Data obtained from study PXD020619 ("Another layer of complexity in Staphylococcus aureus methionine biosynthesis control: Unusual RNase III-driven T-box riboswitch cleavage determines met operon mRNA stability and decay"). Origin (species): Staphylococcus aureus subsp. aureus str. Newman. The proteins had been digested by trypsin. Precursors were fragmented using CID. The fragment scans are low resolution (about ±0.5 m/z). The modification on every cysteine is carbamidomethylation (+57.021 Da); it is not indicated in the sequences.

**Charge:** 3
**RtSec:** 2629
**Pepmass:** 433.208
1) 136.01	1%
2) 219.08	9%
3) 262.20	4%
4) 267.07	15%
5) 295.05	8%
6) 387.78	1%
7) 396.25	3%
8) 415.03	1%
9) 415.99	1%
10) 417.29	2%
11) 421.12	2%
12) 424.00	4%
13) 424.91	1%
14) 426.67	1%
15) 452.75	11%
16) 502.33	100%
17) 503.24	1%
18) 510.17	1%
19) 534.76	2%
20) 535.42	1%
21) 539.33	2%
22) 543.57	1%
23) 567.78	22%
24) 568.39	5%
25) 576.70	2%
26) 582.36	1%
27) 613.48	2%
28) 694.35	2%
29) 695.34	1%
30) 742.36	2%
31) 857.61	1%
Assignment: YMVIREDEDK
Chance of being right: 99%
Modified residues: none | Calculated mass: 1296.6020 Da | Share of listed intensity explained: 66% | Bond coverage: 4 of 9 | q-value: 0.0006
Ion assignments: y8++ at 502.33 | a2+ at 267.07 | y7++ at 452.75 | b2+ at 295.05 | y2+ at 262.20 | y6++ at 396.25